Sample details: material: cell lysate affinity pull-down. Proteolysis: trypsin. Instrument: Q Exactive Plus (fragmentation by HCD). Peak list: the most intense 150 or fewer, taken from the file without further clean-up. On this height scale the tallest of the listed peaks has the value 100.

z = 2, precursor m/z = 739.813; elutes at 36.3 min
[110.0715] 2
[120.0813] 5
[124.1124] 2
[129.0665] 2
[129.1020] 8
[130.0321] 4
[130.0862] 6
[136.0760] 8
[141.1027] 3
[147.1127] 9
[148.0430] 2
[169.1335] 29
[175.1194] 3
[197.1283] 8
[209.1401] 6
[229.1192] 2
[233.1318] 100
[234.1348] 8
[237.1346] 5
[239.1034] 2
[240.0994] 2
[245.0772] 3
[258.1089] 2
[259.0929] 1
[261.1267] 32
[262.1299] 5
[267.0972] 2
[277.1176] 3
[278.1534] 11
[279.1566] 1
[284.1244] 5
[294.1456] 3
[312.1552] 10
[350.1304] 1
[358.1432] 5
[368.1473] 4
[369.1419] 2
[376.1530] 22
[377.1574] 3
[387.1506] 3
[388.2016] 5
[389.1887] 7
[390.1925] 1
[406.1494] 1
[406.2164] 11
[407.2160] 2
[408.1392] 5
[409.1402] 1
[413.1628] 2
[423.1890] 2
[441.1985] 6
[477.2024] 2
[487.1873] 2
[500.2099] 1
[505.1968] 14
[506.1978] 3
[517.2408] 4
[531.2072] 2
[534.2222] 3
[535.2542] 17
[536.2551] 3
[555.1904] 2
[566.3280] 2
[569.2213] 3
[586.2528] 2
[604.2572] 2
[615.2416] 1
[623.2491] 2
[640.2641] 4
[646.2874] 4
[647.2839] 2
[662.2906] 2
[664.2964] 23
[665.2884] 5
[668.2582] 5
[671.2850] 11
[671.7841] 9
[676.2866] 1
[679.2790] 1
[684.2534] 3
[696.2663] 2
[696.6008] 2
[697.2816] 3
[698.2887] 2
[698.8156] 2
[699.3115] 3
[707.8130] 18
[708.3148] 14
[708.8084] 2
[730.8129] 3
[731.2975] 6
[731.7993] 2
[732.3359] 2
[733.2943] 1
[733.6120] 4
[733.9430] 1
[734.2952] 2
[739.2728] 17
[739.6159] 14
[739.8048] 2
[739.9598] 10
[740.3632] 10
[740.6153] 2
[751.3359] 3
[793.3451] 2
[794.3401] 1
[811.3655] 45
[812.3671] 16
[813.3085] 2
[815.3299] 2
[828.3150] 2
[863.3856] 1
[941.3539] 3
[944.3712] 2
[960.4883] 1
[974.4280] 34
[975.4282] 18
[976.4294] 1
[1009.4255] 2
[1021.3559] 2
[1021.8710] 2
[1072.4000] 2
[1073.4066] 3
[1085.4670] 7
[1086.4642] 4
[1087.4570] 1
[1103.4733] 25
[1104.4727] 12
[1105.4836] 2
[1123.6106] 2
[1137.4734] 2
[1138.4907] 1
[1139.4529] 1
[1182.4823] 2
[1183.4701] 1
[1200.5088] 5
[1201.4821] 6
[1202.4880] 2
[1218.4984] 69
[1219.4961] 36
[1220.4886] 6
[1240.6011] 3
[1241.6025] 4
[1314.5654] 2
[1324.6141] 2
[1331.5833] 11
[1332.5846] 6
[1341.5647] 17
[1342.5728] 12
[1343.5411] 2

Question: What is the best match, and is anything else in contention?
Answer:
1) M(ox)LDEYFEEQMK, probability 0.99

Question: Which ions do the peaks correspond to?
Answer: 147.11 (y1+) | 278.15 (y2+) | 406.22 (y3+) | 535.25 (y4+) | 664.30 (y5+) | 811.37 (y6+) | 974.43 (y7+) | 1103.47 (y8+) | 1218.50 (y9+) | 1331.58 (y10+) | 261.13 (b2+) | 376.15 (b3+) | 505.20 (b4+) | 668.26 (b5+) | 815.33 (b6+) | 944.37 (b7+) | 1073.41 (b8+) | 1201.48 (b9+) | 129.10 (y1-H2O+) | 130.09 (y1-NH3+) | 388.20 (y3-H2O+) | 389.19 (y3-NH3+) | 517.24 (y4-H2O+) | 646.29 (y5-H2O+) | 1085.47 (y8-H2O+) | 1314.57 (y10-NH3+) | 197.13 (b2-CH4SO+) | 312.16 (b3-CH4SO+) | 358.14 (b3-H2O+) | 441.20 (b4-CH4SO+) | 487.19 (b4-H2O+) | 604.26 (b5-CH4SO+) | 1137.47 (b9-CH4SO+) | 1183.47 (b9-H2O+) | 233.13 (a2+) | 477.20 (a4+) | 640.26 (a5+) | 707.81 (parent-CH4SO++) | 730.81 (parent-H2O++) | 731.30 (parent-NH3++) | 229.12 (int(LD)) | 240.10 (int(EQ-H2O)) | 245.08 (int(DE)) | 258.11 (int(EQ)) | 259.09 (int(EE)) | 277.12 (int(FE)) | 369.14 (int(EEQ-H2O)) | 387.15 (int(EEQ)) | 408.14 (int(DEY)) | 534.22 (int(FEEQ)) | 569.22 (int(EYFE)) | 120.08 (imm. F) | 136.08 (imm. Y) | 234.13 (a2+ M+1) | 262.13 (b2+ M+1) | 279.16 (y2+ M+1) | 377.16 (b3+ M+1) | 390.19 (y3-NH3+ M+1) | 407.22 (y3+ M+1) | 409.14 (int(DEY) M+1) | 506.20 (b4+ M+1) | 536.26 (y4+ M+1) | 708.31 (parent-CH4SO++ M+1) | 731.80 (parent-NH3++ M+1) | 812.37 (y6+ M+1) | 975.43 (y7+ M+1) | 976.43 (y7+ M+2) | 1086.46 (y8-H2O+ M+1) | 1104.47 (y8+ M+1) | 1105.48 (y8+ M+2) | 1202.49 (b9+ M+1) | 1219.50 (y9+ M+1) | 1332.58 (y10+ M+1)

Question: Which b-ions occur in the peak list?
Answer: b2, b3, b4, b5, b6, b7, b8 and b9.

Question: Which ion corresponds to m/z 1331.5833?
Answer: The ion observed at m/z 1331.5833 is y10+. It represents the last 10 residues (LDEYFEEQMK), charge 1+.

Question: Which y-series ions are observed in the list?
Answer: y1, y2, y3, y4, y5, y6, y7, y8, y9 and y10.